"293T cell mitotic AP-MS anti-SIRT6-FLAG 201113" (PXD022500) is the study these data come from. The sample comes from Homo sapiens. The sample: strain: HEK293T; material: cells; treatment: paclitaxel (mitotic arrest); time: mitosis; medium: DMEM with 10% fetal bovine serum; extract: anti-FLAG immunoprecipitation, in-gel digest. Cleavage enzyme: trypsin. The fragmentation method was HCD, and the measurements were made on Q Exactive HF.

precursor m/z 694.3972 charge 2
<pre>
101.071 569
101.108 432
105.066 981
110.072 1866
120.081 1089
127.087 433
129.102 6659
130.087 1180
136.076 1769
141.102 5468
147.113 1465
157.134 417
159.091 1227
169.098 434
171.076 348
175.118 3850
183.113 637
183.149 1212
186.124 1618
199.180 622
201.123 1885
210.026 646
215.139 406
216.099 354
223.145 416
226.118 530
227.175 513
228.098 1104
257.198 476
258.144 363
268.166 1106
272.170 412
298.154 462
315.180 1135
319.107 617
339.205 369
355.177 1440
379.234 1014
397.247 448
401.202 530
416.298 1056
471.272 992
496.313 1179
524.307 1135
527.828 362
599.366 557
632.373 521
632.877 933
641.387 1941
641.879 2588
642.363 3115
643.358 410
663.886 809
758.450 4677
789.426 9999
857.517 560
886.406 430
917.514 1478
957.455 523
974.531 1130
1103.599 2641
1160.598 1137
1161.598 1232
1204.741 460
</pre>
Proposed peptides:
- K[+57.0215]VWKPQLFER (75%)
- [+57.0215]-KVWKPQLFER (10%)
Positional isomers that this scan does not fully resolve.
Protein match: Large ribosomal subunit protein bL28m (MRPL28, Q13084)
Location: 103-112
Species: Homo sapiens
Observed mass: 1386.780 Da
Peak annotations (top candidate):
<pre>
101.071 569 [Imm-Q]
101.108 432 [Imm-K]
105.066 981 [?]
110.072 1866 [?]
120.081 1089 [Imm-F]
127.087 433 [?]
129.102 6659 [?]
130.087 1180 [?]
136.076 1769 [?]
141.102 5468 [?]
147.113 1465 [?]
157.134 417 [?]
159.091 1227 [Imm-W]
169.098 434 [?]
171.076 348 [?]
175.118 3850 [y1]
183.113 637 [?]
183.149 1212 [?]
186.124 1618 [?]
199.180 622 [?]
201.123 1885 [?]
210.026 646 [?]
215.139 406 [?]
216.099 354 [?]
223.145 416 [?]
226.118 530 [?]
227.175 513 [?]
228.098 1104 [?]
257.198 476 [a2]
258.144 363 [?]
268.166 1106 [b2-NH3]
272.170 412 [?]
298.154 462 [?]
315.180 1135 [?]
319.107 617 [?]
339.205 369 [int PQL]
355.177 1440 [?]
379.234 1014 [?]
397.247 448 [?]
401.202 530 [?]
416.298 1056 [?]
471.272 992 [b3]
496.313 1179 [?]
524.307 1135 [?]
527.828 362 [?]
599.366 557 [b4]
632.373 521 [?]
632.877 933 [?]
641.387 1941 [?]
641.879 2588 [?]
642.363 3115 [?]
643.358 410 [?]
663.886 809 [?]
758.450 4677 [?]
789.426 9999 [y6]
857.517 560 [?]
886.406 430 [?]
917.514 1478 [y7]
957.455 523 [?]
974.531 1130 [?]
1103.599 2641 [y8]
1160.598 1137 [?]
1161.598 1232 [?]
1204.741 460 [?]
</pre>